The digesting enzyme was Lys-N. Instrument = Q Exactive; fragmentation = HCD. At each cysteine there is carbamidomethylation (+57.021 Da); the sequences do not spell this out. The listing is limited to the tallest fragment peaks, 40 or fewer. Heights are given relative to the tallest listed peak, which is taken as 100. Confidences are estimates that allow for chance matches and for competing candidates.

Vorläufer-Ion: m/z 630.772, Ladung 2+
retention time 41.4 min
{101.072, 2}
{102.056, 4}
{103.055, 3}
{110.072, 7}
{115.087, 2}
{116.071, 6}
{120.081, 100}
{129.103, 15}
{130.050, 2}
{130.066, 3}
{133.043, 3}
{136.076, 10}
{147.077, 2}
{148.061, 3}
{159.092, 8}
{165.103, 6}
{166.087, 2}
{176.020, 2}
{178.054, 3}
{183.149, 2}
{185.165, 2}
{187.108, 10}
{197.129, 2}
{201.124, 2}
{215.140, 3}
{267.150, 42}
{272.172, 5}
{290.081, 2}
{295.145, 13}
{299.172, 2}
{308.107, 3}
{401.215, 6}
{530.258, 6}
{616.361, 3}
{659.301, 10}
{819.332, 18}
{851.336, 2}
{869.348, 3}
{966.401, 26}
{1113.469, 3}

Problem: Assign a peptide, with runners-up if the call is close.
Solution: FFFCEEERP
Certainty: high, 99%
Lower-ranked matches: none

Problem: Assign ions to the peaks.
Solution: imm. E at 102.06, y1 at 116.07, imm. F at 120.08, imm. C(cam) at 133.04, a2 at 267.15, y2 at 272.17, internal CE at 290.08, b2 at 295.15, internal FC at 308.11, y3 at 401.22, y4 at 530.26, y5 at 659.30, y6 at 819.33, y7 at 966.40, y8 at 1113.47

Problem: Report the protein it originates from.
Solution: G_PROTEIN_RECEP_F3_4 domain-containing protein (A0A1I8IAE5), residues 988 to 996 (not unique: other genes encoding it, 4).

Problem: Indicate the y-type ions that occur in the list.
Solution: y1, y2, y3, y4, y5, y6, y7 and y8.

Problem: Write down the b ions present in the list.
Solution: b2.

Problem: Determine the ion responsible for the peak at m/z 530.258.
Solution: At m/z 530.258: y4, corresponding to the last 4 residues (EERP), charge 1+.